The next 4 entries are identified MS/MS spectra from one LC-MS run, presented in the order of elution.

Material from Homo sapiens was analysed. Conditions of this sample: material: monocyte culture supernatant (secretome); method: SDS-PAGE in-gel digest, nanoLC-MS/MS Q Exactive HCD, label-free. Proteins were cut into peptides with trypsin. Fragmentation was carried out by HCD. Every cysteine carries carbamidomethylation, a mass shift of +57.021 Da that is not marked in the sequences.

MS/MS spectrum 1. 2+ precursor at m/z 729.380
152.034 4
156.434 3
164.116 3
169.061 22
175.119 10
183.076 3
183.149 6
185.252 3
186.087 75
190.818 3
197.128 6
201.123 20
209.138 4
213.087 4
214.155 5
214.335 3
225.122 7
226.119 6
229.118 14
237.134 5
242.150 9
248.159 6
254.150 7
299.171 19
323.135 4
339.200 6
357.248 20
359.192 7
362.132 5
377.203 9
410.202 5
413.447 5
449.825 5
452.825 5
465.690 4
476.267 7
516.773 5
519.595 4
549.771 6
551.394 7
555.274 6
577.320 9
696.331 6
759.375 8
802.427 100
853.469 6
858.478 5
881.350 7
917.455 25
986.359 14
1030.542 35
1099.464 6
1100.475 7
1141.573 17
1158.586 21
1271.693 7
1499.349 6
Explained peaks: 248.159 [y2], 377.203 [y3], 476.267 [y4], 577.320 [y5], 802.427 [y7], 917.455 [y8], 1030.542 [y9], 1158.586 [y10], 1271.693 [y11], 186.087 [b2], 299.171 [b3], 359.192 [y3-H2O], 1141.573 [y10-NH3], 169.061 [b2-NH3], 410.202 [b4-NH3], 201.123 [int. TV], 213.087 [int. DP], 214.155 [int. QI-CO], 226.119 [int. PQ], 229.118 [int. LD], 242.150 [int. QI], 555.274 [int. PQTVE]
ID: GQIQLDPQTVETK at M+1
Est. probability: 0.85
Close rivals: none
Modifications: none; Protein match: Active breakpoint cluster region-related protein (ABR, Q12979); Residues: 594-606; Neutral mass: 1456.745 Da (M+1 peak); Order not shown by the fragments: G1-Q2, P7-Q8, T12-K13

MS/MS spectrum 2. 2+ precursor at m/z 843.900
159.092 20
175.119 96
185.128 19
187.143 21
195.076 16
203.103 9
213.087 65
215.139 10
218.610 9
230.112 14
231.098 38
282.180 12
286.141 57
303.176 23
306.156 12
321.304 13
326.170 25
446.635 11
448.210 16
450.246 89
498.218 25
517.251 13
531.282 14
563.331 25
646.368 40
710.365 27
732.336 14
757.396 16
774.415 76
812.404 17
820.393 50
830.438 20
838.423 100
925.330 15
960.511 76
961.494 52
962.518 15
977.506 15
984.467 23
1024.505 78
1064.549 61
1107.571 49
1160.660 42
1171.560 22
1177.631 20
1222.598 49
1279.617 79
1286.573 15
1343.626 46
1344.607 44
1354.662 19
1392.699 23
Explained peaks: 175.119 [y1], 303.176 [y2], 450.246 [y3], 563.331 [y4], 710.365 [y5], 838.423 [y6], 1024.505 [y7], 1171.560 [y8], 1343.626 [y10], 231.098 [b2], 646.368 [y5-CH4SO], 960.511 [y7-CH4SO], 1107.571 [y8-CH4SO], 1222.598 [y9-CH4SO], 1279.617 [y10-CH4SO], 1392.699 [y11-CH4SO], 213.087 [b2-H2O], 326.170 [b3-H2O], 498.218 [b5-H2O], 203.103 [a2], 187.143 [int. TI-CO], 215.139 [int. TI], 286.141 [int. IGD], 159.092 [immonium W]
ID: ETIGDFWQM[Oxidation]IFQR
Est. probability: 0.99
Close rivals: none
Modifications: oxidation on M9; Protein match: Receptor-type tyrosine-protein phosphatase C (PTPRC, P08575); Residues: 1041-1053; Neutral mass: 1685.785 Da; Order not shown by the fragments: E1-T2, G4-D5

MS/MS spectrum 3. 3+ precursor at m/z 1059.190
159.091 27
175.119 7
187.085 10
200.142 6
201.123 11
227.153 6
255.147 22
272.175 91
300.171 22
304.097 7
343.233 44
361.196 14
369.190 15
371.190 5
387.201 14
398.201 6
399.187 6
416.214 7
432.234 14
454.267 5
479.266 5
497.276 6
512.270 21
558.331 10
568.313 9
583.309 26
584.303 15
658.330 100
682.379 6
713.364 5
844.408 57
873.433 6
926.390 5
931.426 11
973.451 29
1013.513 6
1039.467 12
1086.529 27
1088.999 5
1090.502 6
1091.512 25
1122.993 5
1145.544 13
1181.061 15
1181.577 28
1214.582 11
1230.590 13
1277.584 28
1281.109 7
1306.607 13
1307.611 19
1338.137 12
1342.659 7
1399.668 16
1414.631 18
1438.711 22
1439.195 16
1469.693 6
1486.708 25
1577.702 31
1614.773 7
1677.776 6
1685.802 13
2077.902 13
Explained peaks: 343.233 [y3], 558.331 [y5], 873.433 [y8], 1091.512 [y10], 1277.584 [y11], 1414.631 [y12], 1577.702 [y13], 931.426 [y16 2+], 2077.902 [y18], 1039.467 [y18 2+], 1088.999 [y19 2+], 1145.544 [y20 2+], 1181.061 [y21 2+], 1230.590 [y22 2+], 1281.109 [y23 2+], 1338.137 [y24 2+], 300.171 [b2], 387.201 [b3], 454.267 [y4-NH3], 369.190 [b3-H2O], 272.175 [a2], 201.123 [int. IS], 416.214 [int. SLNT], 159.091 [immonium W]
ID: WISLNTVALVTDNAVYHWSMEGESQPVK at M+1
Est. probability: 0.85
Close rivals: none
Modifications: none; Protein match: Clathrin heavy chain 1 (CLTC, Q00610); Residues: 113-140; Neutral mass: 3174.548 Da (M+1 peak); Order not shown by the fragments: W1-I2, T11-D12, N13-V15, S19-M20, E21-E23, S24-Q25, P26-K28
Looks chimeric with: GMDLEETSVLTQALAQSGQQLEWPEAWR, charge 3, m/z 1058.51; its peaks: 175.119 [y1], 304.097 [b3], 361.196 [y2], 432.234 [y3], 658.330 [y5], 844.408 [y6], 973.451 [y7], 1086.529 [y8], 1342.659 [y10], 1399.668 [y11], 1486.708 [y12], 1685.802 [y14]

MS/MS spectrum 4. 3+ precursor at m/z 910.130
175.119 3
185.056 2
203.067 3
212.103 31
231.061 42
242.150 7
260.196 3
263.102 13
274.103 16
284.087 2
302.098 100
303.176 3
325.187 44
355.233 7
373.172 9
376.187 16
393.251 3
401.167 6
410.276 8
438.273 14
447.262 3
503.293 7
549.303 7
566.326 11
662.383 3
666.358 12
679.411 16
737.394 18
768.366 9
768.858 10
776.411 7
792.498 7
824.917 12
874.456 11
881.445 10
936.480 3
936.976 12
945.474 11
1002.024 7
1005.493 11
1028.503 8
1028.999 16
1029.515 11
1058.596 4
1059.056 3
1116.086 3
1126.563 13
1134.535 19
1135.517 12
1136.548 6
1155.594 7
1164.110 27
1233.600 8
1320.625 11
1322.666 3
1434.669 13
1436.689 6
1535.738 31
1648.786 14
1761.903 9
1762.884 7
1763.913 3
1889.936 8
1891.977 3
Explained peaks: 175.119 [y1], 303.176 [y2], 503.293 [y4], 666.358 [y5], 737.394 [y6], 874.456 [y7], 1005.493 [y8], 1134.535 [y9], 1233.600 [y10], 1320.625 [y11], 1434.669 [y12], 1535.738 [y13], 768.366 [y13 2+], 1648.786 [y14], 824.917 [y14 2+], 1761.903 [y15], 881.445 [y15 2+], 1889.936 [y16], 945.474 [y16 2+], 1002.024 [y17 2+], 1164.110 [y20 2+], 231.061 [b2], 302.098 [b3], 401.167 [b4], 936.480 [y16-H2O 2+], 936.976 [y16-NH3 2+], 1155.594 [y20-NH3 2+], 284.087 [b3-H2O], 203.067 [a2], 274.103 [a3], 373.172 [a4], 212.103 [int. PN], 242.150 [int. IQ], 325.187 [int. PNL], 355.233 [int. LIQ], 438.273 [int. PNLI], 566.326 [int. PNLIQ], 679.411 [int. PNLIQL]
ID: DDAVPNLIQLITNSVEMHAYTVQR at M+1
Est. probability: 0.90
Close rivals: none
Modifications: none; Protein match: AP-1 complex subunit gamma-1 (AP1G1, O43747); Residues: 435-458; Neutral mass: 2727.368 Da (M+1 peak); Order not shown by the fragments: P5-L7, T21-V22